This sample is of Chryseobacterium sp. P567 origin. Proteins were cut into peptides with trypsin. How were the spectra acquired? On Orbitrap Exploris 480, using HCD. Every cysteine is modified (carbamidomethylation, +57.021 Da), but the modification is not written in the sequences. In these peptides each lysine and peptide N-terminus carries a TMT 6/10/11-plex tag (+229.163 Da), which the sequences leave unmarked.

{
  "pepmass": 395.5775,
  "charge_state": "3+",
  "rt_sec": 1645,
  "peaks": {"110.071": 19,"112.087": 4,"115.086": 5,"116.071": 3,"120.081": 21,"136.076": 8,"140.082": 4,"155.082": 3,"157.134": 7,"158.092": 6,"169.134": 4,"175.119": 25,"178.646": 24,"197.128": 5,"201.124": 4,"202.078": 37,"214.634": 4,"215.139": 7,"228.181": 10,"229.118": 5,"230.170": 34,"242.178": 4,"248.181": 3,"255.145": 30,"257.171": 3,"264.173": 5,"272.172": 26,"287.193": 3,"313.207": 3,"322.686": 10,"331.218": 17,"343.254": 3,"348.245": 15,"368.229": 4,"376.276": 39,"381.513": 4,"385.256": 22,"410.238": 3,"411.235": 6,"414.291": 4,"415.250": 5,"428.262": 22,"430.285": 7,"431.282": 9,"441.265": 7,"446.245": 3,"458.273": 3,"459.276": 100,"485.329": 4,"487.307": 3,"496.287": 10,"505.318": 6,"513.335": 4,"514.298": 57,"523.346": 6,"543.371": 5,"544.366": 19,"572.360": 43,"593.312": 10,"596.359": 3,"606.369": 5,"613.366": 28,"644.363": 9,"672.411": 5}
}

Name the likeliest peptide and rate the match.
TQIVEIPR - near certain

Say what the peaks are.
112.087  imm R-17
158.092  y1-17
175.119  y1
201.124  int(VE-28)
229.118  int(VE)
230.170  tag ion
255.145  y2-17
272.172  y2
331.218  b1
368.229  y3-17
385.256  y3
431.282  a2
441.265  b2-18
459.276  b2
496.287  y4-18
514.298  y4
544.366  a3
572.360  b3
613.366  y5

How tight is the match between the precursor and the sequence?
The calculated m/z comes out at 395.5782, for an error of -1.8 ppm.

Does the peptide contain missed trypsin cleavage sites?
None were missed.

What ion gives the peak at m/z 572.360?
m/z 572.360 corresponds to b3, i.e. the first 3 residues (TQI), charge 1+.